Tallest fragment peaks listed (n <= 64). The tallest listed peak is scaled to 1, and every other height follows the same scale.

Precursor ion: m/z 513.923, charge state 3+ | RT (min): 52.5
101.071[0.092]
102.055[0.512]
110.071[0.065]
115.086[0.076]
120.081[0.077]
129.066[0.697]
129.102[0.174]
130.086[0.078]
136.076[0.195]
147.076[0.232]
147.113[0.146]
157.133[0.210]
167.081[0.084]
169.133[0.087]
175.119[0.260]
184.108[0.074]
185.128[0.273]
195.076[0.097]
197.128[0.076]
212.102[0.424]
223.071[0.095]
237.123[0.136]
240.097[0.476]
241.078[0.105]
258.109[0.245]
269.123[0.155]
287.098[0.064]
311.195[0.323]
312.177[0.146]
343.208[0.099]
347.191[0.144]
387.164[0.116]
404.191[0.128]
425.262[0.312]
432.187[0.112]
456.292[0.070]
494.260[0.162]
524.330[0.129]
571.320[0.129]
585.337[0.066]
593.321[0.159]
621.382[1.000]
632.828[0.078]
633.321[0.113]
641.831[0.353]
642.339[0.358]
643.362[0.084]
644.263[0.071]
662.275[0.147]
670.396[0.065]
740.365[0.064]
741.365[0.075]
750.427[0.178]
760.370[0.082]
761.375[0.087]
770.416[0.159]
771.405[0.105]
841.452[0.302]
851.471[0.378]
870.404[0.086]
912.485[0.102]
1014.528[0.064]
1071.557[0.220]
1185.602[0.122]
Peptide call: EQPNGYTEPVLHR, probability 99%
Modifications: none; Elemental formula: C67H102N20O22; Share of listed intensity explained: 55%; Observed mass: 1538.747 Da; Order not fixed by the main ion series: E1-Q2
Identified fragments:
ion	m/z
imm Q	101.07
a1	102.06
imm H	110.07
imm Y	136.08
int. PV-CO	169.13
y1	175.12
int. PN-CO	184.11
int. PV	197.13
int. PN	212.10
b2-H2O	240.10
b2	258.11
int. PNG	269.12
y5(2+)	311.20
y2	312.18
y3	425.26
int. PNGY	432.19
y4	524.33
y5	621.38
y11-H2O(2+)	632.83
y11-NH3(2+)	633.32
y11(2+)	641.83
int. PNGYTE	662.28
y6	750.43
y7	851.47
y8	1014.53
y9	1071.56
y10	1185.60
Probable second peptide in the scan: IAAGAGPDVVR, 2+, precursor 513.29. Ions: b2 185.13, y5 585.34, y8 770.42, y9 841.45, y10 912.49

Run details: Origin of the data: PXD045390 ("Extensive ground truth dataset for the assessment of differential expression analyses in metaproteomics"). Protease used: trypsin. Note that the data were acquired on Orbitrap Exploris 480 with HCD fragmentation.